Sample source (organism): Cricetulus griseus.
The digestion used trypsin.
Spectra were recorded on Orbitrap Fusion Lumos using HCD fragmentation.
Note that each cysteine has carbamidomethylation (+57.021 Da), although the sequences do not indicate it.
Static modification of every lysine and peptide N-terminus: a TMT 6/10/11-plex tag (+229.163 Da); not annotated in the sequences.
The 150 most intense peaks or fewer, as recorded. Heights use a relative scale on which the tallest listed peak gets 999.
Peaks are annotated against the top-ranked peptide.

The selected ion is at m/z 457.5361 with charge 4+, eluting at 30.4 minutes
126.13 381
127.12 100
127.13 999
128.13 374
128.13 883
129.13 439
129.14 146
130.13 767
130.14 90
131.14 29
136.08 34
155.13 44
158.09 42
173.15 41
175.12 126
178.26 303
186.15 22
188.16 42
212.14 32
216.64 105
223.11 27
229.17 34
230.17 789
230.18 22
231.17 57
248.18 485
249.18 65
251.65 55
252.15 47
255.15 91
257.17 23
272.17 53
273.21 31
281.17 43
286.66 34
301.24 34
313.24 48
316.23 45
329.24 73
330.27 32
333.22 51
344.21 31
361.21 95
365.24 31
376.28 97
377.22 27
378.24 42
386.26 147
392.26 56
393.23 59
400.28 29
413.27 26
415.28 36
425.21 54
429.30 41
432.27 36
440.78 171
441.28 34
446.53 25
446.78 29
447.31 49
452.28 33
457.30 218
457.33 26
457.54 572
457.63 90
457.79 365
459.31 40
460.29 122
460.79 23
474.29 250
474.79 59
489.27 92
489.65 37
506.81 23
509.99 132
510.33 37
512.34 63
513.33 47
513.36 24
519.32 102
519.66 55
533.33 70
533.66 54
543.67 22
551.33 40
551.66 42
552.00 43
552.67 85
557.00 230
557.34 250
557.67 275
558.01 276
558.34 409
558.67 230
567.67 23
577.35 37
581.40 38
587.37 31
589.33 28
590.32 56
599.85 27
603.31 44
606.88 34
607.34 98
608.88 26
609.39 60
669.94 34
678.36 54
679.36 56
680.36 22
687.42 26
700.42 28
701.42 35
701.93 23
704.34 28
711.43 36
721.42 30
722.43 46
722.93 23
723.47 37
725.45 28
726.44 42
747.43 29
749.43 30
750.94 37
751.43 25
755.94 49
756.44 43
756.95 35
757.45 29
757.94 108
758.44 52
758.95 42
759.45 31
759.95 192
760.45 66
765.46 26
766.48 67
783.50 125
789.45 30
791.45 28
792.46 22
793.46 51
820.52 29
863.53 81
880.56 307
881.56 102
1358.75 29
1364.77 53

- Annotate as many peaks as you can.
  175.12 [y1 +R], 272.17 [y2 +P], 783.50 [y5 +PGK], 392.26 [y5(2+)], 880.56 [y6 +P], 440.78 [y6(2+)], 413.27 [y7(3+) +K], 669.94 [y8(2+) +T], 489.65 [y9(3+) +Q], 361.21 [b1 +M], 489.27 [b2 +Q], 590.32 [b3 +T], 474.29 [b4(2+) +K], 599.85 [b7(2+) +PPG], 519.32 [b8(3+) +K], 158.09 [y1-NH3], 255.15 [y2-NH3], 766.48 [y5-NH3], 863.53 [y6-NH3], 432.27 [y6-NH3(2+)], 725.45 [y9-NH3(2+)], 333.22 [a1], 457.54 [prec(4+)], 512.34 [int PGK], 587.37 [int QTK], 609.39 [int KPPG], 230.17 [tag ion], 126.13 [tag reporter], 127.12 [tag reporter], 127.13 [tag reporter], 128.13 [tag reporter], 128.13 [tag reporter], 129.13 [tag reporter], 129.14 [tag reporter], 130.13 [tag reporter], 130.14 [tag reporter], 131.14 [tag reporter], 231.17 [tag ion isotope], 441.28 [y6(2+) isotope], 457.79 [prec(4+) isotope], 474.79 [b4(2+) isotope], 519.66 [b8(3+) isotope], 881.56 [y6 isotope]

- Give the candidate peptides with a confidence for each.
  MQTKPPGKPR (confidence 99%)

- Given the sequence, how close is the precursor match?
  The deviation from the calculated m/z of 457.5365 is -0.9 ppm.

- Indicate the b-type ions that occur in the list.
  b1, b2, b3, b4, b7 and b8.

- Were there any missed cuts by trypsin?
  No site was missed.

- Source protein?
  U3 small nucleolar ribonucleoprotein protein MPP10 (Mphosph10, A0A061IAD5), residues 189 to 198; number of other genes with the same peptide: 1.